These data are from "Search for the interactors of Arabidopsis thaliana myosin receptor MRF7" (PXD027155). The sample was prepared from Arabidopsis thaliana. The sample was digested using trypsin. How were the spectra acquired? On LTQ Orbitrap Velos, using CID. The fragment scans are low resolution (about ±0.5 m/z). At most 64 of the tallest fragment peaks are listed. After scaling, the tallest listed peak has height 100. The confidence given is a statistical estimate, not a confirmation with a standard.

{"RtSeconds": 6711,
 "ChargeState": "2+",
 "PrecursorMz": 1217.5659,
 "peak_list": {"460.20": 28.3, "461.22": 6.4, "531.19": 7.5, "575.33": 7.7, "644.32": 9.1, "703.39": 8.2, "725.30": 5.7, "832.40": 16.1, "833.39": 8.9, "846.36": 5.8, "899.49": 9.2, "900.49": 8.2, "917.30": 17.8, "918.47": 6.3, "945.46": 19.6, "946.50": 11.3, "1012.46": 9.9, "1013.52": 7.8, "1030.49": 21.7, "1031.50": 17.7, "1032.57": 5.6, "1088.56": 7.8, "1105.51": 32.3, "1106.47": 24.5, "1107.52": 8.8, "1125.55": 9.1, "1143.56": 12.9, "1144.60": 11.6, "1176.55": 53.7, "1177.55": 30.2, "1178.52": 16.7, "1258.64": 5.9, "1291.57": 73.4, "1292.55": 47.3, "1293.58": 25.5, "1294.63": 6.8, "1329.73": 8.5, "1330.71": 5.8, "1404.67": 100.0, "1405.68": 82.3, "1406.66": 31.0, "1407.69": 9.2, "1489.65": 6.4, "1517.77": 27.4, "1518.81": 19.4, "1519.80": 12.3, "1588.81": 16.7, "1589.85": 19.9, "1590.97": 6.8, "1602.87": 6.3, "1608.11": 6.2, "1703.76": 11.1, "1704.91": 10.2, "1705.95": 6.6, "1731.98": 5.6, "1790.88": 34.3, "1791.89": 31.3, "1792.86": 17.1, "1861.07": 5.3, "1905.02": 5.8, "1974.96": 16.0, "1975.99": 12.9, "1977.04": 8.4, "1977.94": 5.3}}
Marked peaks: none
Best match: no peptide assigned